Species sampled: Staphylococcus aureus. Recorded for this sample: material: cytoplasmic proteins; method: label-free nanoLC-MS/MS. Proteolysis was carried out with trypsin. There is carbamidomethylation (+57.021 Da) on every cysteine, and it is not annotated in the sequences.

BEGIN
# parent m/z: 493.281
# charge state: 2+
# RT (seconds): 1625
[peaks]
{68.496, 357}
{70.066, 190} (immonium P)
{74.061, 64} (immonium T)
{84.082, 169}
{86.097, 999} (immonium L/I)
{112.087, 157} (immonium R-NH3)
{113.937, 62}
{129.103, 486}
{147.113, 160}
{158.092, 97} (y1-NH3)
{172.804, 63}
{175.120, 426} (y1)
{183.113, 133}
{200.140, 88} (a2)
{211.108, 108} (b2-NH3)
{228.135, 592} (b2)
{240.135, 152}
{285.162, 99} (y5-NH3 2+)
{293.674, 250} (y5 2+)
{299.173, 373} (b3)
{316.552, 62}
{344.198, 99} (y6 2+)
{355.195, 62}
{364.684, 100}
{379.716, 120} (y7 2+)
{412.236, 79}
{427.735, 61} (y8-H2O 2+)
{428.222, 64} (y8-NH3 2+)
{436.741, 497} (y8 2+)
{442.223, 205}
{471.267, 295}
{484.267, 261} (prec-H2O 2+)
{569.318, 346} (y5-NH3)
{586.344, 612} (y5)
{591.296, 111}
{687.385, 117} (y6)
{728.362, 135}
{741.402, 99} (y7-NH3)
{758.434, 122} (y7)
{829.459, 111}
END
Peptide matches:
1. INATPSARR, probability 99%
Monoisotopic mass: 984.5465 Da
Matched intensity: 68%
Backbone bonds with an ion: 5 of 8
Organism: Staphylococcus aureus
Precursor neutral mass: 984.547 Da
Residues the ladder does not order: P5-R8